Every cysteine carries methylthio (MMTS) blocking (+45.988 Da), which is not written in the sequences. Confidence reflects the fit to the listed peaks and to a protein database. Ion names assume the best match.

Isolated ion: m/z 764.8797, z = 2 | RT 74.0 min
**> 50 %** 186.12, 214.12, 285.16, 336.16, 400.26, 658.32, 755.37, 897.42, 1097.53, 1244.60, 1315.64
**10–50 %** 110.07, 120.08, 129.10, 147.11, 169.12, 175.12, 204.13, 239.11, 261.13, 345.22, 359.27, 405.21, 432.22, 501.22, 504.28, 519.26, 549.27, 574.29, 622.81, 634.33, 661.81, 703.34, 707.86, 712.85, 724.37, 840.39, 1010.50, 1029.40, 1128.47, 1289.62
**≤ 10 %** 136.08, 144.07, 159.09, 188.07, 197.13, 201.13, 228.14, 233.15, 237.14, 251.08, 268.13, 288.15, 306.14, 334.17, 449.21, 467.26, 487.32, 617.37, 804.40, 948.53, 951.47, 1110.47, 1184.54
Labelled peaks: 110.07 immonium H | 120.08 immonium F | 175.12 y1+ | 214.12 b2+ | 268.13 b3-NH3+ | 285.16 b3+ | 306.14 int(AFS) | 345.22 y3+ | 405.21 int(VAFS) | 432.22 b4+ | 449.21 y8++ | 519.26 b5+ | 549.27 y10++ | 574.29 y5+ | 622.81 y11++ | 658.32 y12++ | 703.34 y6+ | 707.86 y13++ | 840.39 y7+ | 897.42 y8+ | 1010.50 y9+ | 1097.53 y10+ | 1184.54 b11+ | 1244.60 y11+ | 1315.64 y12+
ID: NVAFSIGHENDGIR
Estimated confidence: confident, 99%
Modified residues: none | Formula: C65H101N21O22 | Mass error: +1.2 ppm | Share of listed intensity explained: 56% | Backbone bonds with an ion: 11 of 13 | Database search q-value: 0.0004 | Protein: Peptidylglycine monooxygenase (HPBE_LOCUS11161, A0A3P7YI24) | Taxon: Heligmosomoides polygyrus | Measured neutral mass: 1527.745 Da | Order taken from the database: N10-D11, G12-I13

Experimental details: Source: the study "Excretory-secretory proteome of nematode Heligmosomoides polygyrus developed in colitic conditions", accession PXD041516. The biological source of the sample is Heligmosomoides polygyrus bakeri. Conditions of this sample: material: excretory-secretory products; time: L4 stage (6 days post infection). Peptides were generated by digestion with trypsin. MS/MS acquired on LTQ Orbitrap Elite.